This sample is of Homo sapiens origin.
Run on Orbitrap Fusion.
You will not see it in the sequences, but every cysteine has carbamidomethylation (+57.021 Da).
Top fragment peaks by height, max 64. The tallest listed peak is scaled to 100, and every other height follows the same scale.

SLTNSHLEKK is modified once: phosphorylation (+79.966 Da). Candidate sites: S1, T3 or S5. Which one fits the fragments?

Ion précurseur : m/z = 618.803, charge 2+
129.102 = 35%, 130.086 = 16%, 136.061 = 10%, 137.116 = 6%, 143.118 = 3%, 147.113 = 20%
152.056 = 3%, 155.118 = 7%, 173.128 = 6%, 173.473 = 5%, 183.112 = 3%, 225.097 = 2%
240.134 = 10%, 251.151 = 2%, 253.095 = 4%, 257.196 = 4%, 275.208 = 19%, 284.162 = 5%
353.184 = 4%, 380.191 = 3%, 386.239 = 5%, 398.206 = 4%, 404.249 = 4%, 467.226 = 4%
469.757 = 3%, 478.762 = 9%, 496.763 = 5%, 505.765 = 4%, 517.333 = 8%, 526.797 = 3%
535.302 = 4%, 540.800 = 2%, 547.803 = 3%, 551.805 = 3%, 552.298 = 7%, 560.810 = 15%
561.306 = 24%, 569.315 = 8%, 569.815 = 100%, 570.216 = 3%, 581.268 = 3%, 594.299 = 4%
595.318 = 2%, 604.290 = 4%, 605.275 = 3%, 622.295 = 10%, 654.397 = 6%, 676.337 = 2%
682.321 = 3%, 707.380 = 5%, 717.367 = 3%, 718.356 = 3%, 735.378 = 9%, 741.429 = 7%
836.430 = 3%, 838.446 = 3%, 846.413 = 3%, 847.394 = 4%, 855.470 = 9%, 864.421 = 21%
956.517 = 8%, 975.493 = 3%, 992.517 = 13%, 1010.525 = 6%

S1 is the site: S(+79.97)LTNSHLEKK. y8++ at 478.762, y9++ at 535.302 and y8 at 956.517 can be explained by S1 but not by T3. A modification at S1 accounts for y8++ at 478.762, y7 at 855.470 and y8 at 956.517, whereas one at S5 does not.

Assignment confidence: 0.99
Fragment annotation:
129.102  y1-H2O
130.086  y1-NH3
147.113  y1
183.112  b2-H3PO4
225.097  int SH
251.151  int HL
253.095  a2
257.196  y2-H2O
275.208  y2
284.162  b3-H3PO4
380.191  int HLE
386.239  y3-H2O
398.206  b4-H3PO4
404.249  y3
467.226  int SHLE
469.757  y8-H2O++
478.762  y8++
496.763  b9-H3PO4++
517.333  y4
526.797  y9-NH3++
535.302  y9++
569.815  parent-H3PO4++
622.295  b6-H3PO4
654.397  y5
735.378  b7-H3PO4
741.429  y6
838.446  y7-NH3
855.470  y7
864.421  b8-H3PO4
956.517  y8
992.517  b9-H3PO4